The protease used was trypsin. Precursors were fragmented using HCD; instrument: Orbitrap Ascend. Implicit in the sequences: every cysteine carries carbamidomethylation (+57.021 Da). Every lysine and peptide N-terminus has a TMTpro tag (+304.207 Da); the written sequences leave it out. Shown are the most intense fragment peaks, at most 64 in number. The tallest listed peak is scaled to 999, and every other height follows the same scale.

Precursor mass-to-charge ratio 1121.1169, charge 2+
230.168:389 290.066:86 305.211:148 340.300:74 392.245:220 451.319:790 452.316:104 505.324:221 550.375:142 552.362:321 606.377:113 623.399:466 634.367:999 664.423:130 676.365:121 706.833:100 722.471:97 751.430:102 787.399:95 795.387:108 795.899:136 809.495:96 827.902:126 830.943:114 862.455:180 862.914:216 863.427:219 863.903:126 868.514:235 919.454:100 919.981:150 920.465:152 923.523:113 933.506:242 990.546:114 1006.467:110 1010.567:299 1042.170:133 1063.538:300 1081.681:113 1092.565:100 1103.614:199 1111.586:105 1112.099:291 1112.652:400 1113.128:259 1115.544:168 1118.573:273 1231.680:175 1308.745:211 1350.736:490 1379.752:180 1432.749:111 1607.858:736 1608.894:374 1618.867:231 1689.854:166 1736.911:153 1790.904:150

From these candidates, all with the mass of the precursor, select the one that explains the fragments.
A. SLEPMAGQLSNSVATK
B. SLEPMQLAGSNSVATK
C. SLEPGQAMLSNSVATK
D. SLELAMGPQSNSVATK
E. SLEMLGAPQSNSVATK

The answer is A, SLEPMAGQLSNSVATK. Matched b and y ions by option: 20 for A, 18 for B, 17 for C, 17 for D and 17 for E.

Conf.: 99%
Fragment assignments: cleaved tag = 305.211, b1 = 392.245, y1 = 451.319, b2 = 505.324, y2 = 552.362, a3 = 606.377, y3 = 623.399, b3 = 634.367, y4 = 722.471, y5 = 809.495, b5 = 862.455, y6 = 923.523, b6 = 933.506, y7 = 1010.567, precursor-H2O++ = 1112.099, b8 = 1118.573, b9 = 1231.680, y10 = 1308.745, y11 = 1379.752, b11 = 1432.749, y13 = 1607.858, b13 = 1618.867, b14 = 1689.854, y14 = 1736.911, b15 = 1790.904